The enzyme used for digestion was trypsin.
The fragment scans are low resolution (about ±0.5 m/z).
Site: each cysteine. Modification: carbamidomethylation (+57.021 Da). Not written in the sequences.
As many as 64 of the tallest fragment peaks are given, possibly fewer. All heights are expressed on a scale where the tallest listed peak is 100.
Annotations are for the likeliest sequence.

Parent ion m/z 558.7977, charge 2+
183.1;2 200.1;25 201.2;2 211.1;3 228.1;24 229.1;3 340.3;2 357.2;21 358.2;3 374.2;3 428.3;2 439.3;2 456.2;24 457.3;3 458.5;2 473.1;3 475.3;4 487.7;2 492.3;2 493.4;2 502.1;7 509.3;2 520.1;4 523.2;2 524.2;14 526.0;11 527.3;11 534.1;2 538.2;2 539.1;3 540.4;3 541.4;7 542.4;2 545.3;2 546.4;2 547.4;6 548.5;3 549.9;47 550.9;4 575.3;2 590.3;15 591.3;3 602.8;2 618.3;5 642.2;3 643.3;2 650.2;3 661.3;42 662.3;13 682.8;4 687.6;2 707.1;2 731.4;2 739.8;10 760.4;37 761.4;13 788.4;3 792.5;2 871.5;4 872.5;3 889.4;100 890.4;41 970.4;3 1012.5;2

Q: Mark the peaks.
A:
y8	889.4
prec-H2O++	549.9
y6	661.3
y8 M+1	890.4
y7	760.4
a2	200.1
b2	228.1
b4	456.2
b3 or y3-NH3	357.2
y5	590.3
y7 M+1	761.4
y6 M+1	662.3
b5	527.3
y4	475.3
y8-H2O	871.5
b2-NH3	211.1
b9	970.4
y5 M+1	591.3
b6	642.2
y3	374.2
b4-NH3	439.3
a4	428.3

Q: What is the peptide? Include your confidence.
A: NIEVADTNLK
Certainty: very high

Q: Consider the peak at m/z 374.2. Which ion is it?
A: m/z 374.2 is identified as y3, representing the last 3 residues (NLK), charge 1+.

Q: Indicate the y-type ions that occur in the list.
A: y3, y4, y5, y6, y7 and y8.

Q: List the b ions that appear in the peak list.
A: b2, b4, b5, b6 and b9.

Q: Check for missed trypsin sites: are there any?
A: No site was missed.